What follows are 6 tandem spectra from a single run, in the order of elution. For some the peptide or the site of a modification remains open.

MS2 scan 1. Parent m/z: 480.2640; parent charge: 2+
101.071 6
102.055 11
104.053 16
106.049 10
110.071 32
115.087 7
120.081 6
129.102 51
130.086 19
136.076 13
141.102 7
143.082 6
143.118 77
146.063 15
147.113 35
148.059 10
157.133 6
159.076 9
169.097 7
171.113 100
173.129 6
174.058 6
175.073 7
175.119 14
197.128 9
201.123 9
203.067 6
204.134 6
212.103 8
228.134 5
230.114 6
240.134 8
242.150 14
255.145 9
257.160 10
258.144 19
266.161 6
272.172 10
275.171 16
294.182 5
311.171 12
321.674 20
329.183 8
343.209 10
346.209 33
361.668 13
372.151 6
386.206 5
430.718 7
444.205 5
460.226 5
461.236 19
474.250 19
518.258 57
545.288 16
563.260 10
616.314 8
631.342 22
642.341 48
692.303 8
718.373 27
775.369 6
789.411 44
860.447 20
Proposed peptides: {"VAASIGN[+0.9840]AQK": 0.99}
Assigned peaks:
147.113,y1
275.171,y2
346.209,y3
461.236,y4
518.258,y5
631.342,y6
718.373,y7
789.411,y8
860.447,y9
171.113,b2
242.150,b3
329.183,b4
129.102,y1-18
130.086,y1-17
257.160,y2-18
258.144,y2-17
444.205,y4-17
386.206,y8-18^2
311.171,b4-18
143.118,a2
115.087,internal-AA-28
143.082,internal-AA
159.076,internal-AS
173.129,internal-SI-28
201.123,internal-SI
212.103,internal-AAS-18
230.114,internal-AAS
372.151,internal-GN[+0.9840]AQ
101.071,Q immonium

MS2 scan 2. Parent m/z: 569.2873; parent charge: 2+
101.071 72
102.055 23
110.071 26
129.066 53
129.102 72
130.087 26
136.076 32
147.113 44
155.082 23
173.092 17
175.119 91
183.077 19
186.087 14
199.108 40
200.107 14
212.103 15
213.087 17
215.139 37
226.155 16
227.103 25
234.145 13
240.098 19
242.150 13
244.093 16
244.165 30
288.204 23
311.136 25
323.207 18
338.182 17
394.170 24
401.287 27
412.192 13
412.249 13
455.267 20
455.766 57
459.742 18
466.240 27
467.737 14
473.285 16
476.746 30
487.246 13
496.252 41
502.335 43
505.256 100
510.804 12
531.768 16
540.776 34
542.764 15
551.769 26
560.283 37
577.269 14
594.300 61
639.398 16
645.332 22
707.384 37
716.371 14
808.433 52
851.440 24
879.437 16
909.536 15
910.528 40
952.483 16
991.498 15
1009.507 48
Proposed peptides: {"GAGTD[-18.0106]DHTLIR": 0.45, "GAGTDD[-18.0106]HTLIR": 0.45}
The doubt is over which residue is modified.
Assigned peaks, assuming the first:
175.119,y1
288.204,y2
401.287,y3
502.335,y4
639.398,y5
851.440,y7
952.483,y8
476.746,y8^2
1009.507,y9
505.256,y9^2
540.776,y10^2
129.066,b2
186.087,b3
467.737,y8-18^2
991.498,y9-18
496.252,y9-18^2
531.768,y10-18^2
101.071,a2
560.283,precursor-18^2
215.139,internal-TL
110.071,H immonium

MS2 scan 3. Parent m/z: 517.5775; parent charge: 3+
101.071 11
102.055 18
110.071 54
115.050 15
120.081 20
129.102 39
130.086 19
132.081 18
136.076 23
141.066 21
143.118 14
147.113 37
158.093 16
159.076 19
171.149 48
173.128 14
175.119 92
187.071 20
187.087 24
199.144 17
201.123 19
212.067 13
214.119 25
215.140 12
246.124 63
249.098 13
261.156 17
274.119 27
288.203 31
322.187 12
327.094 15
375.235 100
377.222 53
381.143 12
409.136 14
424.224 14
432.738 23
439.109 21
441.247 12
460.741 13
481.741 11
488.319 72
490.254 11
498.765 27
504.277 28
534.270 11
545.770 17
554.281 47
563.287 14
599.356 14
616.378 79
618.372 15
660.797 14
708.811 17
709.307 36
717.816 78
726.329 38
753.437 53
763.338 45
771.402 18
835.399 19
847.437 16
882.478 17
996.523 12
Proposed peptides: {"VD[-18.0106]NDENEHQLSLR": 0.40, "VDND[-18.0106]ENEHQLSLR": 0.40, "VDNDE[-18.0106]NEHQLSLR": 0.05}
The doubt is over which residue is modified.
Assigned peaks, assuming the first:
175.119,y1
288.203,y2
375.235,y3
488.319,y4
616.378,y5
753.437,y6
377.222,y6^2
882.478,y7
996.523,y8
498.765,y8^2
563.287,y9^2
726.329,y12^2
158.093,y1-17
599.356,y5-17
432.738,y7-18^2
490.254,y8-17^2
554.281,y9-18^2
717.816,y12-17^2
409.136,b4-17
173.128,internal-LS-28
201.123,internal-LS
212.067,internal-D[-18.0106]N
327.094,internal-D[-18.0106]ND
101.071,Q immonium
102.055,E immonium
110.071,H immonium

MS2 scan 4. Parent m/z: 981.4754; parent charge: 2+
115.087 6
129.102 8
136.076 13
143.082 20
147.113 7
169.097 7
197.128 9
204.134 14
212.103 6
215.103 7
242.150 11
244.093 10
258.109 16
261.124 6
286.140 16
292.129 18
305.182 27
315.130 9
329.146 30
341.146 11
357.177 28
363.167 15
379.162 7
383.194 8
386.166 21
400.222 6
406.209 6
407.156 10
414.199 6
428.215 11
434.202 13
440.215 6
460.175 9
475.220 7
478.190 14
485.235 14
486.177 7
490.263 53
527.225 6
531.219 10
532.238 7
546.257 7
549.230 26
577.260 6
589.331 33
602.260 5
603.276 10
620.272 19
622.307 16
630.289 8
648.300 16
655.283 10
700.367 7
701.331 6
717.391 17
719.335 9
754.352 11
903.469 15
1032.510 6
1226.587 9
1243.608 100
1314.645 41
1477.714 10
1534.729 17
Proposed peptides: {"AAVDAGFVPND[+57.0215]MQVGQTGK": 0.35, "AAVDAGFVPNDM[+57.0215]QVGQTGK": 0.35, "something unlisted": 0.30}
The doubt is over which residue is modified.
Assigned peaks, assuming the first:
147.113,y1
204.134,y2
305.182,y3
490.263,y5
589.331,y6
717.391,y7
1477.714,y13
1534.729,y14
143.082,b2
242.150,b3
357.177,b4
428.215,b5
485.235,b6
129.102,y1-18
700.367,y7-17
115.087,a2
400.222,a5
244.093,internal-DAG
286.140,internal-AVD

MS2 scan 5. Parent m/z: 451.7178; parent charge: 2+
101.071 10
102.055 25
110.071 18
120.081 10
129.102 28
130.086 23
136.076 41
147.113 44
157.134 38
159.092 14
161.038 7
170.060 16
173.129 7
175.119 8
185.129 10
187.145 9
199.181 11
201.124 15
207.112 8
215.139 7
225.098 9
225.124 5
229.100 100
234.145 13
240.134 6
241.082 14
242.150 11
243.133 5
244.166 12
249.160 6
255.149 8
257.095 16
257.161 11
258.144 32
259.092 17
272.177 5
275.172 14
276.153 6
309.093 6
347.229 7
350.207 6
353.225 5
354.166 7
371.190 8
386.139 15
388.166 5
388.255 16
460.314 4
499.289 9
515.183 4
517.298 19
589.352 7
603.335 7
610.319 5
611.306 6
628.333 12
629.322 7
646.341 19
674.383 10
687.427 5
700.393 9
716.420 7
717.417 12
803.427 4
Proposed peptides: {"C[+39.9949]LEELQK": 0.75, "something unlisted": 0.25}
Assigned peaks:
147.113,y1
275.172,y2
388.255,y3
517.298,y4
646.341,y5
257.095,b2
386.139,b3
515.183,b4
129.102,y1-18
130.086,y1-17
257.161,y2-18
258.144,y2-17
499.289,y4-18
628.333,y5-18
229.100,a2
371.190,internal-ELQ
101.071,Q immonium
102.055,E immonium

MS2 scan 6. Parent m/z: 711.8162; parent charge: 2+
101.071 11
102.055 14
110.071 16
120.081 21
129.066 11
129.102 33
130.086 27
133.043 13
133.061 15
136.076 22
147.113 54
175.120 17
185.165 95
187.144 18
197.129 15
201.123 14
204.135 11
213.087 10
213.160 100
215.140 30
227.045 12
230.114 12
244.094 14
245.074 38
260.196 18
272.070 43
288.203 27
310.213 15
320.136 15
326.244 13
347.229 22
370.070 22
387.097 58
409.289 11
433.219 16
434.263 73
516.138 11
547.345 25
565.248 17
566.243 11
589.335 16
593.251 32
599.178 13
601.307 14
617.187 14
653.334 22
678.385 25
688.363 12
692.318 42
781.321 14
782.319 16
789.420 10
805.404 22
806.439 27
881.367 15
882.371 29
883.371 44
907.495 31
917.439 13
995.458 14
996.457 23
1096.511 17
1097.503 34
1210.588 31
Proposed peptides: {"C[+57.0215]Q[-17.0265]DETQMISSLK": 0.75, "something unlisted": 0.25}
Assigned peaks:
147.113,y1
260.196,y2
347.229,y3
434.263,y4
547.345,y5
678.385,y6
806.439,y7
907.495,y8
272.070,b2
387.097,b3
516.138,b4
617.187,b5
129.102,y1-18
130.086,y1-17
789.420,y7-17
370.070,b3-17
599.178,b5-18
133.043,a1
101.071,Q immonium
102.055,E immonium

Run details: The study covers Homo sapiens and Mus musculus. The study maps proteome and phosphoproteome remodeling in pancreatic islets of obese diabetic mice versus controls and in human islets chronically exposed to high glucose, to identify signaling nodes such as GSK3-PDX1 that control insulin secretion. Only one human islet run is present here. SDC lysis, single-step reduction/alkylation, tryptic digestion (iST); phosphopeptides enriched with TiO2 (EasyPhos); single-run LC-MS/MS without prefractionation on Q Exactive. The sample: material: pancreatic islets. The proteins underwent trypsin digestion. The measurements used Q Exactive as the mass spectrometer and HCD for fragmentation.